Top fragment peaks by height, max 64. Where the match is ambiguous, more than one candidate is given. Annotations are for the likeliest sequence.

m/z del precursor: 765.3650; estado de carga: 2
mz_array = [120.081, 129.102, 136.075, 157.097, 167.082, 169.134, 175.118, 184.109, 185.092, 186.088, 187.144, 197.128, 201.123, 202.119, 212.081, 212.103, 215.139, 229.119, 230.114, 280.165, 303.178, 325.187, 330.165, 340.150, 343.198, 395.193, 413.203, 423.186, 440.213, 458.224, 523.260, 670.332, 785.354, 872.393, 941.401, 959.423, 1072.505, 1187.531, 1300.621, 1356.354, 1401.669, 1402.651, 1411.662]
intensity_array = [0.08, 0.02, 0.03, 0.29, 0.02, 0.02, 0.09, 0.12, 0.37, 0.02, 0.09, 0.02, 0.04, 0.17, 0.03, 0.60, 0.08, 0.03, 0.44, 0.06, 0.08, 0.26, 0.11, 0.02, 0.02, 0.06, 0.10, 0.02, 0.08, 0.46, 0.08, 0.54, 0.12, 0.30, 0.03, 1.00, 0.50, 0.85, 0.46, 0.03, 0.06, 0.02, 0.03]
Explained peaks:
- 959.423: y9
- 1187.531: y11
- 212.103: b2-H2O
- 670.332: y6
- 1072.505: y10
- 1300.621: y12
- 458.224: b4
- 230.114: b2
- 872.393: y8
- 325.187: b3-H2O
- 202.119: a2
- 785.354: y7
- 330.165: int. TLD
- 187.144: int. TL-CO
- 175.118: y1
- 303.178: y3
- 120.081: Imm-F
- 523.260: y5
- 440.213: b4-H2O
- 215.139: int. TL
- 1401.669: y13
- 201.123: int. IS
- 229.119: int. LD
- 136.075: Imm-Y
- 197.128: int. TL-H2O
- 343.198: b3
Suggested sequence: [+57.0215]-ATLDISSDFGYGAR
Confidence: highly likely, 85%
Other contenders: another sequence or form - less likely, 15%
Molecular formula: C66H100N18O24 | Precursor neutral mass: 1528.715 Da

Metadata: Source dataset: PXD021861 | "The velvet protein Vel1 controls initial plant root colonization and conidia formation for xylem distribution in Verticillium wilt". This sample is of Verticillium dahliae JR2 origin. Conditions of this sample: strain: JR2; material: mycelium; medium: potato dextrose medium; time: 72 h growth; extract: GFP-Trap affinity pull-down. Digestion was done with trypsin. Which instrument? Q Exactive HF. These are deconvoluted peaks, so an ion of higher charge, the precursor included, can appear at its 1+ m/z.